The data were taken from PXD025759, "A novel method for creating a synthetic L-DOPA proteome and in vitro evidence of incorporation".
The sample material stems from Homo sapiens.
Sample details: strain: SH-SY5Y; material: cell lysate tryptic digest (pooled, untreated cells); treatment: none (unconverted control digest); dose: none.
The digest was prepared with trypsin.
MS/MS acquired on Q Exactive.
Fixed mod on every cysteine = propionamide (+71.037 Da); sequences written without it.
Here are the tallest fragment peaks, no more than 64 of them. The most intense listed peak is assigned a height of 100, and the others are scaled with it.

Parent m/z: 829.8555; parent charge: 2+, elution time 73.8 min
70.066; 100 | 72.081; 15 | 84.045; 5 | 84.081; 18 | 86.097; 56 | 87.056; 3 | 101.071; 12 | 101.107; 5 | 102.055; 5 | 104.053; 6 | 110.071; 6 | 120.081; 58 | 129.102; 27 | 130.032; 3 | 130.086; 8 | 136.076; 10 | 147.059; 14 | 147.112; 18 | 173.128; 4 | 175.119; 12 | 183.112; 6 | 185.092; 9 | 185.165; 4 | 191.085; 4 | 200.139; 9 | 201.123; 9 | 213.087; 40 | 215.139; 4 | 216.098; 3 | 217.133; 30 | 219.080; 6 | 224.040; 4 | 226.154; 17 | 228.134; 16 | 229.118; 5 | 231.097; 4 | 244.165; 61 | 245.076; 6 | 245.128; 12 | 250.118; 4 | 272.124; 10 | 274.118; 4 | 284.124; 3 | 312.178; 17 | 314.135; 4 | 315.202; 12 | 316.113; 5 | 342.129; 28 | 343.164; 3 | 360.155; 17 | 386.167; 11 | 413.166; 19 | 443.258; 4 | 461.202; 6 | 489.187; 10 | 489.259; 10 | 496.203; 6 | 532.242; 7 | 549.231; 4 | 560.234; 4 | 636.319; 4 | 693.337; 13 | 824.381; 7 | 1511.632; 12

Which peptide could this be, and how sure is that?
FPDEATCMGFCAPK
Conf.: 99%

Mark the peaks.
imm(P) 70.066 | imm(E-H2O) 84.045 | imm(K-NH3) 84.081 | imm(K) 101.107 | imm(E) 102.055 | imm(M) 104.053 | imm(F) 120.081 | y1-H2O 129.102 | y1-NH3 130.086 | y1 147.112 | internal PD-CO 185.092 | internal PD 213.087 | a2 217.133 | y2-H2O 226.154 | y2 244.165 | internal DE 245.076 | b2 245.128 | y3 315.202 | internal DEA 316.113 | internal PDE 342.129 | b3 360.155 | internal PDEA 413.166 | a5 532.242 | b5 560.234 | y5 636.319 | y6 693.337 | y7 824.381 | y13 1511.632

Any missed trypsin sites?
None.

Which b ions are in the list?
b2, b3 and b5.

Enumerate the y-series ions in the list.
y1, y2, y3, y5, y6, y7 and y13.